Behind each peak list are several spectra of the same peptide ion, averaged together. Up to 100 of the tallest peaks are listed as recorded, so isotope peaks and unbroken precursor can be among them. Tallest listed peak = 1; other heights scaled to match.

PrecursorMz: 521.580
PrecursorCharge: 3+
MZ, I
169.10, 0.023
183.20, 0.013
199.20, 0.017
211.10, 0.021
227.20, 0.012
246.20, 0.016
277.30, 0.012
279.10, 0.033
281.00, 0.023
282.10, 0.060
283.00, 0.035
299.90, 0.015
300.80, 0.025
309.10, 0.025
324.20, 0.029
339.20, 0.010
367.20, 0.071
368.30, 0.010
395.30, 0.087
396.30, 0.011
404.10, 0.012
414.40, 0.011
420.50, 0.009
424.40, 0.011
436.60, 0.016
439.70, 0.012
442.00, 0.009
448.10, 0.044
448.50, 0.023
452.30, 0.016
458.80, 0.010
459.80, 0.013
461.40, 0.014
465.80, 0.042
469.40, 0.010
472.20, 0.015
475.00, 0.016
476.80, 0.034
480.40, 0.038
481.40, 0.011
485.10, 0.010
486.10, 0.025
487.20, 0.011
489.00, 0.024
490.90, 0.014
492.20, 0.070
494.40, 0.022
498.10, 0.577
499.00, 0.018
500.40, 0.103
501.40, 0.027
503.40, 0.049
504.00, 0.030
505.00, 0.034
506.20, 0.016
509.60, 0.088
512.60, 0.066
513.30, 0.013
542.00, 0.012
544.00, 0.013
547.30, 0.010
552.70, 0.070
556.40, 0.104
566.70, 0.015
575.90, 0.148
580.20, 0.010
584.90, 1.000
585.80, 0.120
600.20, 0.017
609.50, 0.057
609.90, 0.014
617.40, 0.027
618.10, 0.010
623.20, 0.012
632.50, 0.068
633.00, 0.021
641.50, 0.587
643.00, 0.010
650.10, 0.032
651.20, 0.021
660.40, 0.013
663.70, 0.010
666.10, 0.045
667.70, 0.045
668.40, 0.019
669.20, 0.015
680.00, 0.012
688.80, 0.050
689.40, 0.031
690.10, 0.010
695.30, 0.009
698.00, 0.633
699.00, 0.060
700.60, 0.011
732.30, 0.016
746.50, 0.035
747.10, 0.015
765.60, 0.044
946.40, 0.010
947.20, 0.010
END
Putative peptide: APLLGSEYDHSM[+15.9949]AR (99%)
Mods: oxidation on M12
Chemical formula: C66H103N19O23S
Matched intensity: 60%
Protein match: Vacuolar calcium ion transporter (vcx1, O59768)
Location: 29-42
Protein's organism: Schizosaccharomyces pombe
Order not shown by the fragments: S6-D9, S11-R14
Peak identities: 169.10: b2+ | 282.10: b3+ | 395.30: b4+ | 396.30: b4+ iso1 | 480.40: y4+ | 481.40: y4+ iso1 | 498.10: y13+++ | 556.40: y9++ | 575.90: y10-H2O++ | 584.90: y10++ | 617.40: y5+ | 641.50: y11++ | 698.00: y12++ | 746.50: y13++

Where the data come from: Sample from Schizosaccharomyces pombe. Fragmented using CID. Fragment m/z values are accurate only to about 0.5.